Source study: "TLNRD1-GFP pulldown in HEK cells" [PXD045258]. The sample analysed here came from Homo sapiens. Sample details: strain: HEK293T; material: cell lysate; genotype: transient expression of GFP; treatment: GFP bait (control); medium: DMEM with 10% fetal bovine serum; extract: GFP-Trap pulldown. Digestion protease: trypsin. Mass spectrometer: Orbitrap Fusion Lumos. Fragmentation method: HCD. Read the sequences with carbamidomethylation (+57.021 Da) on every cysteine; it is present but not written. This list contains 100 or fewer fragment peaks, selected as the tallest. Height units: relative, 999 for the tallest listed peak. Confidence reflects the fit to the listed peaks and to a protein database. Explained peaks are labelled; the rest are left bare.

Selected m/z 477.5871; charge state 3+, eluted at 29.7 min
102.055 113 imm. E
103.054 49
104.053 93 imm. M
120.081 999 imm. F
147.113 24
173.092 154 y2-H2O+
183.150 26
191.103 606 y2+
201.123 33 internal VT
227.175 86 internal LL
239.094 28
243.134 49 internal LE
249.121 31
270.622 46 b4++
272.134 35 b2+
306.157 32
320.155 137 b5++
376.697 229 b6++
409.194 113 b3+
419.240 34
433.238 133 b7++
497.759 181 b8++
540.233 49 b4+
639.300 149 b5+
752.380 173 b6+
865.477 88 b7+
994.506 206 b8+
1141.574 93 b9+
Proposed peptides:
  RDHMVLLEFVTA | very strong, 99%
Elemental formula: C64H103N17O18S
Monoisotopic mass: 1429.7388 Da
Precursor error: +0.5 ppm
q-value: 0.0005
Measured neutral mass: 1429.739 Da